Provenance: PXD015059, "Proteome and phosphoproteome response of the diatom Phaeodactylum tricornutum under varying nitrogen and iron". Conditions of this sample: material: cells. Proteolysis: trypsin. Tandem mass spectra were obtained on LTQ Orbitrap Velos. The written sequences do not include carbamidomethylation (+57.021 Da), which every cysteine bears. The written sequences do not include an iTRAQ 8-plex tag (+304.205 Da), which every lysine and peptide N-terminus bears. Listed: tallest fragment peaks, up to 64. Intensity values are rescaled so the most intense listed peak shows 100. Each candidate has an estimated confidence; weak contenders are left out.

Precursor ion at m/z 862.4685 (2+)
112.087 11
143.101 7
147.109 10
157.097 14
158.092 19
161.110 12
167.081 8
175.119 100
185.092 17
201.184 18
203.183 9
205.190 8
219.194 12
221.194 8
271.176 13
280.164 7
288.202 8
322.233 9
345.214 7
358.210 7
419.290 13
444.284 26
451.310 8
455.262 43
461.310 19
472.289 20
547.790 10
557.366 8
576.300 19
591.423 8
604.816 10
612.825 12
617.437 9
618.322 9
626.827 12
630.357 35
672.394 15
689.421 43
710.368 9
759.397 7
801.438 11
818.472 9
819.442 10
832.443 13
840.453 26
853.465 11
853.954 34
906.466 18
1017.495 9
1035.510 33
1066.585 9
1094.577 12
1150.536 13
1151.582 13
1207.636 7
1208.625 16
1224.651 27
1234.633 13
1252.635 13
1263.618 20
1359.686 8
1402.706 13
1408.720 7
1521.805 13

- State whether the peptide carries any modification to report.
  No, nothing to report.

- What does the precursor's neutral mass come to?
  Neutral mass = 2 × (m/z − 1.00728) = 1722.922 Da.

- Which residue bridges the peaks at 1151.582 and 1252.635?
  The observed gap, 101.053, agrees with the residue mass of threonine (T), 101.048.

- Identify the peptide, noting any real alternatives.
  RIDEFEGTPSIR
Confidence: 0.99
Other possibilities: n/a

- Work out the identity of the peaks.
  {"imm(R-NH3)": 112.087, "internal-PS-CO": 157.097, "y(1)-NH3": 158.092, "internal-PS-H2O": 167.081, "y(1)": 175.119, "internal-PS": 185.092, "y(2)-NH3": 271.176, "y(2)": 288.202, "y(3)-NH3": 358.210, "y(4)-NH3": 455.262, "b(1)": 461.310, "y(4)": 472.289, "b(6)++": 547.790, "b(2)-NH3": 557.366, "b(7)++": 576.300, "b(8)-NH3++": 618.322, "b(8)++": 626.827, "y(6)": 630.357, "b(3)-NH3": 672.394, "b(3)": 689.421, "y(7)": 759.397, "b(4)-NH3": 801.438, "b(4)": 818.472, "p-H2O++": 853.465, "p-NH3++": 853.954, "y(8)": 906.466, "y(9)-H2O": 1017.495, "y(9)": 1035.510, "a(6)": 1066.585, "b(6)": 1094.577, "y(10)": 1150.536, "b(7)": 1151.582, "a(8)": 1224.651, "b(8)-H2O": 1234.633, "b(8)": 1252.635, "y(11)": 1263.618}